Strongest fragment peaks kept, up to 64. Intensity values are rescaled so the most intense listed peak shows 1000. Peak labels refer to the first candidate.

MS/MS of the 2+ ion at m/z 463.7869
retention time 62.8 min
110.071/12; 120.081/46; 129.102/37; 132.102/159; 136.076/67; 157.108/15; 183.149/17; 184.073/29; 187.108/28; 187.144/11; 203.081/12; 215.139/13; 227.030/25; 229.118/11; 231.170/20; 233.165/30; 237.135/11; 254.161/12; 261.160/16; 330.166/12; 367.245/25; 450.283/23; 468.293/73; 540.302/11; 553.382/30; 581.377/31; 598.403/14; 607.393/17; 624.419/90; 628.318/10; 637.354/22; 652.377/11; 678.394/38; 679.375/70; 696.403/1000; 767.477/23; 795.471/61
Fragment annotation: y1 +L at 132.102; y2 +V at 231.170; b2 +RP at 254.161; b3 +I at 367.245; b4 +T at 468.293; b5 +L at 581.377; b6 +D at 696.403; b7 +V at 795.471; b2-17 at 237.135; b4-18 at 450.283; b6-18 at 678.394; b6-17 at 679.375; a5 at 553.382; a7 at 767.477; internal-IT-28 at 187.144; internal-IT at 215.139; internal-LD at 229.118; internal-TLD at 330.166; internal-PITLD at 540.302
Sequence: RPITLDVL (prob. 99%)
Formula: C42H75N11O12 | Precursor error: -0.5 ppm | Source protein: Sialoadhesin (SIGLEC1, Q9BZZ2) | Organism: Homo sapiens | Measured neutral mass: 925.559 Da

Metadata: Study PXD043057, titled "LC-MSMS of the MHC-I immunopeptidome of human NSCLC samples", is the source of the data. The sample material stems from Homo sapiens. Experimental condition: material: lung tumor tissue; clinical group: non-small cell lung carcinoma; extract: MHC class I immunoprecipitation (W6/32), eluted peptides. Digestion enzyme: none used. Data were collected on orbitrap.